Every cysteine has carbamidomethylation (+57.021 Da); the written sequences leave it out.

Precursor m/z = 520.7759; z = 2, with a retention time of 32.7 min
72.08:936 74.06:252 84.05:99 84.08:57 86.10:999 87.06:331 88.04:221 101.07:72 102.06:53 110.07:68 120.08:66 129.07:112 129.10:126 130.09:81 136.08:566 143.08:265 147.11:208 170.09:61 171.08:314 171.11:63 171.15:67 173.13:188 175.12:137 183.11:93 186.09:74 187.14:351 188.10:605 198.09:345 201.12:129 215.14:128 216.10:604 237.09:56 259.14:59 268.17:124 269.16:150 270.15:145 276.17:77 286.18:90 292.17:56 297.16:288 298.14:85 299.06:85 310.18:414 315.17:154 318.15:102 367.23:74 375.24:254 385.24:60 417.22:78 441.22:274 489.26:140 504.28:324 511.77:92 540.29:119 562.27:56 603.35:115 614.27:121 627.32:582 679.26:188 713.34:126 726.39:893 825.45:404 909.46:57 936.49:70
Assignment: NTVVSVMYK
Confidence: 99%
Could also be: none close
PTMs: none | Formula: C46H77N11O14S | Calculated mass: 1039.5372 Da | Share of listed intensity explained: 61% | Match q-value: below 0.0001 | Precursor neutral mass: 1039.537 Da | Stretches of unproven order: N1-T2
Peaks accounted for: y1 (147.11); y2 (310.18); y3 (441.22); y4 (540.29); y5 (627.32); y6 (726.39); y7 (825.45); b2 (216.10); b3 (315.17); y1-H2O (129.10); y1-NH3 (130.09); y2-H2O (292.17); b2-H2O (198.09); b3-H2O (297.16); b3-NH3 (298.14); a1 (87.06); a2 (188.10); prec-H2O²⁺ (511.77); TV-CO internal (173.13); TV-H2O internal (183.11); TV internal (201.12); VVS-H2O internal (268.17); VVS internal (286.18); SVM internal (318.15); VVSV internal (385.24); VSVM internal (417.22); imm. V (72.08); imm. T (74.06); imm. K-NH3 (84.08); imm. Y (136.08)
Another precursor seems to contribute: TPSDYDYNVEVTR, 3+, precursor 520.24. Ions: y1 (175.12); y2 (276.17); y3 (375.24); y4 (504.28); y5 (603.35); b6 (679.26)

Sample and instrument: In terms of species, the sample is from Cupriavidus necator H16. Recorded for this sample: strain: H16 (DSM 428); genome: GCA_000009285.2; material: whole cells; setting: chemostat steady state; medium: minimal medium, ammonium limitation (fructose carbon source); dilution rate: 0.20 per hour. Digestion enzyme: trypsin. Tandem mass spectra were obtained on Q Exactive HF by means of HCD fragmentation.